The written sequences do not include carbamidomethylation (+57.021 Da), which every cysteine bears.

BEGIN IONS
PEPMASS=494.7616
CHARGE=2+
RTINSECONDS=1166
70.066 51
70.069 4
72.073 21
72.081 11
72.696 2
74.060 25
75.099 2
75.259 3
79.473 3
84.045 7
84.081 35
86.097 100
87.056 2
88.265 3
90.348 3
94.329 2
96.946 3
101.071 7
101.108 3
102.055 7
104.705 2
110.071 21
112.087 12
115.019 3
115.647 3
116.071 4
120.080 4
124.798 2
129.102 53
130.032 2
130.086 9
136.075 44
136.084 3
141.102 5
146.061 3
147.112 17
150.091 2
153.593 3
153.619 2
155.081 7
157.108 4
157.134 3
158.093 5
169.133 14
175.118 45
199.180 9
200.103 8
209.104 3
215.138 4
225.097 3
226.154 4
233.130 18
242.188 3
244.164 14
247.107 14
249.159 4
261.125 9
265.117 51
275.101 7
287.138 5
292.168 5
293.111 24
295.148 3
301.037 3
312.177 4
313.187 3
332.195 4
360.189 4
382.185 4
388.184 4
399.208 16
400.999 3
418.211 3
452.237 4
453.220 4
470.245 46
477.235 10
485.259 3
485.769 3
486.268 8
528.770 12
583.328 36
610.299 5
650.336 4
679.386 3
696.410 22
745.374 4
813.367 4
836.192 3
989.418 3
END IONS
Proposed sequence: EYLIASHR
Confidence: near certain, 99%
Modified residues: none | Calculated monoisotopic mass: 987.5138 Da | Precursor error: -5.2 ppm | Bond coverage: 6 of 7 | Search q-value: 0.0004 | Protein match: Nicotinate-nucleotide--dimethylbenzimidazole phosphoribosyltransferase (cobT, A0A0K2GCC8)
Interpreted peaks: 84.045: Imm-E-H2O; 86.097: Imm-L/I; 102.055: a1+; 110.071: Imm-H; 112.087: Imm-R-NH3; 136.075: Imm-Y; 157.108: y1-H2O+; 158.093: y1-NH3+; 175.118: y1+; 225.097: internal SH; 265.117: a2+; 275.101: b2-H2O+; 292.168: y5++; 293.111: b2+; 295.148: y2-NH3+; 312.177: y2+; 382.185: y3-NH3+; 388.184: b3-H2O+; 399.208: y3+; 452.237: y4-H2O+; 453.220: y4-NH3+; 470.245: y4+; 583.328: y5+; 679.386: y6-NH3+; 696.410: y6+

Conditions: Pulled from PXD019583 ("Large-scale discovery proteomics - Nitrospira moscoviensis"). The sample originates from Nitrospira moscoviensis. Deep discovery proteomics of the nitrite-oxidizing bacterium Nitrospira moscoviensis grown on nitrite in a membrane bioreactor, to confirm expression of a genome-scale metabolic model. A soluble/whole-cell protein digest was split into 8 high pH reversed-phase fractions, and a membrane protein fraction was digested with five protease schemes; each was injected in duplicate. Sample details: run type: fraction series; strain: M-1; genome: NZ_CP011801.1; material: cells; medium: NOB mineral salts medium with nitrite; setting: membrane bioreactor, steady state; extract: soluble protein fraction, high pH reversed-phase fractionated; fraction: high pH fraction 3. Enzyme used for proteolysis: trypsin. Data were collected on Q Exactive.